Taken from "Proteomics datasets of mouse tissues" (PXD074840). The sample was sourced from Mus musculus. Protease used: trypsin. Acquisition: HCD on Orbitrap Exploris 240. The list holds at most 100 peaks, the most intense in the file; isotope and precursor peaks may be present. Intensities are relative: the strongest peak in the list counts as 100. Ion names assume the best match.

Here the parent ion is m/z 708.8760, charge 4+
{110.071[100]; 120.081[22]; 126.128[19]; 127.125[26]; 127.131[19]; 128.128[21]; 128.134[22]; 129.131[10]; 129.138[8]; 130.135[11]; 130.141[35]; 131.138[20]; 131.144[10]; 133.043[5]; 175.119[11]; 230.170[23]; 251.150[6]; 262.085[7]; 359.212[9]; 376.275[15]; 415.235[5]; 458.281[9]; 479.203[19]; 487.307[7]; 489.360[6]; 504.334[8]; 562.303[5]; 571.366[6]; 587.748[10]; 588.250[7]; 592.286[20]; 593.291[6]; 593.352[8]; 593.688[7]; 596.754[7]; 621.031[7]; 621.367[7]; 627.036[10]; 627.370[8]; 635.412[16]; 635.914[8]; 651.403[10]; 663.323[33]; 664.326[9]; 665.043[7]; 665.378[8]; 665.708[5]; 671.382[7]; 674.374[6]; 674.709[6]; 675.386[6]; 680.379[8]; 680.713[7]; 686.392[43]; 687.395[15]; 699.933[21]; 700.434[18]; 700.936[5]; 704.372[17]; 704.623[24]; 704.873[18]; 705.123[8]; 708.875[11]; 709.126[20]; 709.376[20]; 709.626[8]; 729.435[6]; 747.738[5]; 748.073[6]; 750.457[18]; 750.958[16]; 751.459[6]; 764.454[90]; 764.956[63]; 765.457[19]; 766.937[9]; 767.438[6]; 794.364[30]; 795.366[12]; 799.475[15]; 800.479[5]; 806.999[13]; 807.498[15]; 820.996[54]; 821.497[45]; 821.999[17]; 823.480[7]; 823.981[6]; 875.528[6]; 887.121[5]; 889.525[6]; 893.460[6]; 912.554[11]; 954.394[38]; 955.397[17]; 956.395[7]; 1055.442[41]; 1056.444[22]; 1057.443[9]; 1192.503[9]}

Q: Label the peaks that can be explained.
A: H immonium = 110.071, tag reporter = 126.128, tag reporter = 127.125, tag reporter = 127.131, tag reporter = 128.128, tag reporter = 128.134, tag reporter = 129.131, tag reporter = 129.138, tag reporter = 130.135, tag reporter = 130.141, tag reporter = 131.138, tag reporter = 131.144, C(cam) immonium = 133.043, y1 = 175.119, intact tag = 230.170, LH internal = 251.150, TC(cam) internal = 262.085, b1 = 359.212, b2 = 458.281, y4 = 479.203, K(tmt)E internal = 487.307, b3 = 571.366, y10-H2O^2 = 587.748, y10-H2O^2 isotope = 588.250, y5 = 592.286, y5 isotope = 593.291, b11^3 = 593.352, b11^3 isotope = 593.688, y10^2 = 596.754, b12^3 = 627.036, b12^3 isotope = 627.370, b7^2 = 635.412, b7^2 isotope = 635.914, y6 = 663.323, y6 isotope = 664.326, b13^3 = 680.379, b13^3 isotope = 680.713, b4 = 686.392, b4 isotope = 687.395, b8^2 = 699.933, b8^2 isotope = 700.434, b8^2 2nd isotope = 700.936, prec-H2O^4 = 704.372, prec-NH3^4 = 704.623, prec-NH3^4 isotope = 704.873, prec-NH3^4 2nd isotope = 705.123, prec^4 = 708.875, prec^4 isotope = 709.126, prec^4 2nd isotope = 709.376, prec^4 3rd isotope = 709.626, LK(tmt)EE internal = 729.435, b15^3 = 747.738, b15^3 isotope = 748.073, b9^2 = 764.454, b9^2 isotope = 764.956, b9^2 2nd isotope = 765.457, y7 = 794.364, y7 isotope = 795.366, b5 = 799.475, b5 isotope = 800.479, b10^2 = 820.996, b10^2 isotope = 821.497, b10^2 2nd isotope = 821.999, b11^2 = 889.525, b6 = 912.554, y8 = 954.394, y8 isotope = 955.397, y8 2nd isotope = 956.395, y9 = 1055.442, y9 isotope = 1056.444, y9 2nd isotope = 1057.443, y10 = 1192.503

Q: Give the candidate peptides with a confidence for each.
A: (tmt)-EVLDILK(tmt)EELHTC(cam)MALSGC(cam)R
Confidence: 0.99

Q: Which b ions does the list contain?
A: b1, b2, b3, b4, b5, b6, b7, b8, b9, b10, b11, b12, b13 and b15.

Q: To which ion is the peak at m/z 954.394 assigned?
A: That peak, m/z 954.394, is y8: the last 8 residues (CMALSGCR), charge 1+.

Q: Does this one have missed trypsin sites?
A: Total missed: 1 (after K7).

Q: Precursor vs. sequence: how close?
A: Since the calculated m/z is 708.8760, the error works out to 0.0 ppm.